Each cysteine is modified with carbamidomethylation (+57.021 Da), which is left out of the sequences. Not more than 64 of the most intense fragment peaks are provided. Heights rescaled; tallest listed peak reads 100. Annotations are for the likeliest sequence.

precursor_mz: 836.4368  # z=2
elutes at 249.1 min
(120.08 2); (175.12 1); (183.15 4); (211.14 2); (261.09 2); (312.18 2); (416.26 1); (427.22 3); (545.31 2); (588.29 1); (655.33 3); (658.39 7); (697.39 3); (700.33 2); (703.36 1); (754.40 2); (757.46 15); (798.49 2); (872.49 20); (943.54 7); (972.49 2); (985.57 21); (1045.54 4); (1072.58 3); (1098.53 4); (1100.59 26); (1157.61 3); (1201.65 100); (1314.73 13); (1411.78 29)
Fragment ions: 175.12 is y1+ +R, 416.26 is y3+ +QL, 545.31 is y4+ +E, 658.39 is y5+ +L, 757.46 is y6+ +V, 872.49 is y7+ +D, 985.57 is y8+ +L, 1100.59 is y9+ +D, 1201.65 is y10+ +T, 1314.73 is y11+ +I, 1411.78 is y12+ +P, 261.09 is b2+ +ME, 697.39 is y12-H2O++, 183.15 is PI-CO internal, 211.14 is PI internal, 427.22 is PITD internal, 655.33 is PITDLD internal
Best match: MEPITDLDVLEQLR (firm)
Calculated monoisotopic mass: 1670.8549 Da
Matched intensity: 88%
Bonds covered: 11 of 13
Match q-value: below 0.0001
Measured neutral mass: 1670.859 Da
Stretches of unproven order: M1-E2, Q12-L13

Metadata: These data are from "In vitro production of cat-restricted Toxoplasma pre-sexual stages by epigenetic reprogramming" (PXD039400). The study's record names Homo sapiens and Toxoplasma gondii RH. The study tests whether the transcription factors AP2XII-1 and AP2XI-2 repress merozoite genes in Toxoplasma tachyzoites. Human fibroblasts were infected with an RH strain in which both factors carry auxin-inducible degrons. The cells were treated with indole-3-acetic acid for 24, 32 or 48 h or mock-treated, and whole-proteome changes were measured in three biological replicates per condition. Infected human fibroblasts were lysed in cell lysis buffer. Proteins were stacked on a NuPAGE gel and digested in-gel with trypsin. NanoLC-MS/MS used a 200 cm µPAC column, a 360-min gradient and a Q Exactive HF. Experimental condition: strain: RH AP2XII-1 mAID / AP2XI-2 mAID; material: infected human foreskin fibroblast cells; genotype: AP2XII-1 and AP2XI-2 conditional double knockdown (auxin-inducible degron); treatment: indole-3-acetic acid (AP2 depletion); time: 48 h; medium: DMEM with 10% fetal bovine serum. The digestion used trypsin. The spectra were recorded on Q Exactive HF.